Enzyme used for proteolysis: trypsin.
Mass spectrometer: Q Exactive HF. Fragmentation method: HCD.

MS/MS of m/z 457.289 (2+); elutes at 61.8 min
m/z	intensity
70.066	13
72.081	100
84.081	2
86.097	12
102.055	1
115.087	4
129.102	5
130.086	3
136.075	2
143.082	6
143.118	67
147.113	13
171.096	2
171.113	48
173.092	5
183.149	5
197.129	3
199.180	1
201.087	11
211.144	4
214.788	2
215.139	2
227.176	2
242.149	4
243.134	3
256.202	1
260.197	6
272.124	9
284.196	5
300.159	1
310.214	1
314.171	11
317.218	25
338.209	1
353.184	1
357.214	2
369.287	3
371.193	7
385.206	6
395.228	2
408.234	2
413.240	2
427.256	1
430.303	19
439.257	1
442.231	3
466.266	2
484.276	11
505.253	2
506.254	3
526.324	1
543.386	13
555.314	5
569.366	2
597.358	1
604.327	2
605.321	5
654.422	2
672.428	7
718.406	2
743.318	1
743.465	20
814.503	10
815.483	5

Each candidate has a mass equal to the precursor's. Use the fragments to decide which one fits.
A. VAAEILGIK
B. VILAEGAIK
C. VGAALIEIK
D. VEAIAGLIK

Option A: VAAEILGIK. Count the b and y ions that match: 13 for A, 4 for B, 3 for C and 7 for D.

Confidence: high, 99%
Explained peaks: Imm-V 72.081, a2 143.118, b2 171.113, y3 317.218, y7 743.465, y4 430.303, y5 543.386, y1 147.113, Imm-L/I 86.097, b5 484.276, internal AE 201.087, internal AEI 314.171, y8 814.503, internal AAE 272.124, b4 371.193, y6 672.428, internal AA 143.082, y2 260.197, internal AAEI 385.206, internal ILG 284.196, y1-18 129.102, internal AE-28 173.092, b3 242.149, internal AA-28 115.087, y1-17 130.086, internal EI 243.134, internal EILG 413.240, internal IL 227.176, Imm-K-17 84.081, a6 569.366, internal EI-28 215.139, y6-18 654.422, b5-18 466.266, internal AEIL 427.256, internal IL-28 199.180, b6 597.358, b4-18 353.184, Imm-E 102.055